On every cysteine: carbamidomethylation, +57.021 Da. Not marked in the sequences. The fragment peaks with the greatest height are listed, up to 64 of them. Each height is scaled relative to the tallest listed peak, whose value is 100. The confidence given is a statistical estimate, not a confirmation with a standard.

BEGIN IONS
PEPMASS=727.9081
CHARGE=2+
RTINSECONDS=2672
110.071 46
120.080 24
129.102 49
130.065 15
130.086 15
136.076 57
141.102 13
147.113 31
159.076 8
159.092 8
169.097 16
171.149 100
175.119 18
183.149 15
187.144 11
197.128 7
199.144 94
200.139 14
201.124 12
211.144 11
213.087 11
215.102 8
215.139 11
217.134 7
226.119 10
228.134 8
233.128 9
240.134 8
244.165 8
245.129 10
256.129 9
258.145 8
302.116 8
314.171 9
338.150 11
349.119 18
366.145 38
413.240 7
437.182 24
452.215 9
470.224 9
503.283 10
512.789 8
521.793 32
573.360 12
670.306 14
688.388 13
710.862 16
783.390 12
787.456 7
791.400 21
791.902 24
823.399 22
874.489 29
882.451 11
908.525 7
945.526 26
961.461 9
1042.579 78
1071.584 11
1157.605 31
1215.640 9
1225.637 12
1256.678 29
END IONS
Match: VVVDPASVDAEILK
Estimated confidence: very high
Calculated monoisotopic mass: 1453.8028 Da | Share of listed intensity explained: 54% | Bond coverage: 9 of 13 | From protein: Asparagine--tRNA ligase (asnS, A0A0S3UIV4) | Organism: Prevotella intermedia | Precursor neutral mass: 1453.802 Da | Peptide ends: one end was not made by the enzyme | Order taken from the database: A10-L13
Peak labels:
| m/z | ion |
|---|---|
| 171.149 | a2 |
| 199.144 | b2 |
| 1042.579 | y10 |
| 129.102 | y1-H2O |
| 521.793 | y10(2+) |
| 1157.605 | y11 |
| 147.113 | y1 |
| 874.489 | y8 |
| 1256.678 | y12 |
| 945.526 | y9 |
| 169.097 | int PA |
| 130.086 | y1-NH3 |
| 141.102 | int PA-CO |
| 688.388 | y6 |
| 573.360 | y5 |
| 213.087 | int DP |
| 882.451 | b9 |
| 314.171 | int VVD |
| 256.129 | int PAS |
| 470.224 | int PASVD |
| 258.145 | int ASV |
| 215.102 | int VD |
| 240.134 | int ASV-H2O |
| 159.076 | int AS |
| 512.789 | y10-H2O(2+) |
| 413.240 | b4 |
| 787.456 | y7 |

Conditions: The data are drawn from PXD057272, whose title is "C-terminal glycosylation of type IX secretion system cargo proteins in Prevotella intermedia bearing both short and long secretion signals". Material from Prevotella intermedia ATCC 25611 = DSM 20706 was analysed. Sample details: strain: ATCC 25611; medium: brain-heart infusion and tryptic soy broth with hemin, vitamin K and cysteine; time: 24 h growth. Cleaved with trypsin. The mass spectrometer was Orbitrap Fusion Lumos.